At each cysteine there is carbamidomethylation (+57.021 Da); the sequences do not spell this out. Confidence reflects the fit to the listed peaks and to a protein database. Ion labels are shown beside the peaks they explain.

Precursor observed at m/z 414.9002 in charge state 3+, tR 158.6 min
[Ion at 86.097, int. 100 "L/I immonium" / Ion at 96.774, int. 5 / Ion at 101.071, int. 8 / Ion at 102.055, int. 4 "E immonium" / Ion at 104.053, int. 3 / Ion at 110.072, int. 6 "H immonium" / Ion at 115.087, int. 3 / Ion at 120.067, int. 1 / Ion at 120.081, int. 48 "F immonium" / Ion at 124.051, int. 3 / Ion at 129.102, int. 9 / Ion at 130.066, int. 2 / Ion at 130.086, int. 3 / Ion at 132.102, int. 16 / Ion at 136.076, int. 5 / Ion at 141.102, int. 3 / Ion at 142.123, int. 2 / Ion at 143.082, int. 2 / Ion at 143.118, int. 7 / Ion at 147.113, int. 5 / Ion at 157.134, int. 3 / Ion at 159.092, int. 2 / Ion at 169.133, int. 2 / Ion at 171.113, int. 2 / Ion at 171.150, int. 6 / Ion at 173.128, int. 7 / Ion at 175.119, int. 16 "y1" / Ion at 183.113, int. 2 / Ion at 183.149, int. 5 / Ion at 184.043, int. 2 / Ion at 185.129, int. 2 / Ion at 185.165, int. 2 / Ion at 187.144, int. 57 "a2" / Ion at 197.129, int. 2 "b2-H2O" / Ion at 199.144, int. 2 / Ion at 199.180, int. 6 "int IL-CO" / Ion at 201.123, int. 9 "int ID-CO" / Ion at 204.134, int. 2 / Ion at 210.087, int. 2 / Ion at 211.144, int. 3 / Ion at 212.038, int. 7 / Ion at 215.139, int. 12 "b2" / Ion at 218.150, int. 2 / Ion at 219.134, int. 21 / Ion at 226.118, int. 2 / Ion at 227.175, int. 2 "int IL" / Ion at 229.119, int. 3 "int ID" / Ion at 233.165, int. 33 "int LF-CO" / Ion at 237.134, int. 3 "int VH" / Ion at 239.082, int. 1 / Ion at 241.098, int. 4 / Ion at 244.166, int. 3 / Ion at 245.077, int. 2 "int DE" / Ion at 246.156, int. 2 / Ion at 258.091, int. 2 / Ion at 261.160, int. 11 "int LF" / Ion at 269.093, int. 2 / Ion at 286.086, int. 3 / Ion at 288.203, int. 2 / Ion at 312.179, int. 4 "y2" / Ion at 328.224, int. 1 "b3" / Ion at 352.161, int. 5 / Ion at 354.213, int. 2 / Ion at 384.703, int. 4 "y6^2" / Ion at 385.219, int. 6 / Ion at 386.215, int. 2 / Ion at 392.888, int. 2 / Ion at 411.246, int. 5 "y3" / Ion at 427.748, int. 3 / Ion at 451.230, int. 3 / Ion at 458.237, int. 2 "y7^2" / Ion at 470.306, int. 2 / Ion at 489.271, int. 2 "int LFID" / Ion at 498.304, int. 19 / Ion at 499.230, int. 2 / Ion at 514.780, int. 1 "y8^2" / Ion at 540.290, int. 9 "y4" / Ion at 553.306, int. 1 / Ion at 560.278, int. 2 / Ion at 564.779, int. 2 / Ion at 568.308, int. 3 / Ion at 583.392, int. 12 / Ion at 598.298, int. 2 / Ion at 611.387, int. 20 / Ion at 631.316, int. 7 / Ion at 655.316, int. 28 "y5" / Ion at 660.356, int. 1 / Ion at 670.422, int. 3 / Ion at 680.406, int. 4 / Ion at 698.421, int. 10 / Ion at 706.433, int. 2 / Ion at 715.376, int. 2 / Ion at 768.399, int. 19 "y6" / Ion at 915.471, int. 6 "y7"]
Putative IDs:
* TILFIDEVHR, 0.99
Formula: C57H91N15O16; Matched intensity: 58%; Cleavages seen: 8 of 9; Observed mass: 1241.679 Da

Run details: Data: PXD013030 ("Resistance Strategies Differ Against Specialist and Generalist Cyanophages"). The sample: organism: Synechococcus; treatment: cyanophage infection. Digestion enzyme: trypsin. The spectra come from Q Exactive, and fragmentation was by HCD.